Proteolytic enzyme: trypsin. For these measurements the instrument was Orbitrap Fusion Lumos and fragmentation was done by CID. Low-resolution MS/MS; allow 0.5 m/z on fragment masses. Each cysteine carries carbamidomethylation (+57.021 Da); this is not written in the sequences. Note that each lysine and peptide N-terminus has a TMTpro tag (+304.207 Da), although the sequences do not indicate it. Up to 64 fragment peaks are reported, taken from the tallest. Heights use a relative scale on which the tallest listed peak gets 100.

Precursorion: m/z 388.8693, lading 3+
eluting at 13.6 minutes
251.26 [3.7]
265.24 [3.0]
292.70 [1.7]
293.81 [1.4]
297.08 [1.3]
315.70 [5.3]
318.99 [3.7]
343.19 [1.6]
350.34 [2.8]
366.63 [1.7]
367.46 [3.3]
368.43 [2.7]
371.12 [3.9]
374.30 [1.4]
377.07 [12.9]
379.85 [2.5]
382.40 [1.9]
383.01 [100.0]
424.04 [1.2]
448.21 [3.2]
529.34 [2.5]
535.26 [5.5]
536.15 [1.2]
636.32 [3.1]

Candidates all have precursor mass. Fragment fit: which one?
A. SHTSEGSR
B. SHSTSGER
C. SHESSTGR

A. Matched b and y ion counts: 8 for A, 5 for B and 4 for C.

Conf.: 98%
Annotation:
  383.01 parent-H2O+++
  535.26 y5
  315.70 b3++
  448.21 y4
  636.32 y6
  265.24 b2++
  350.34 b4-H2O++
  529.34 b2
  536.15 y5 isotope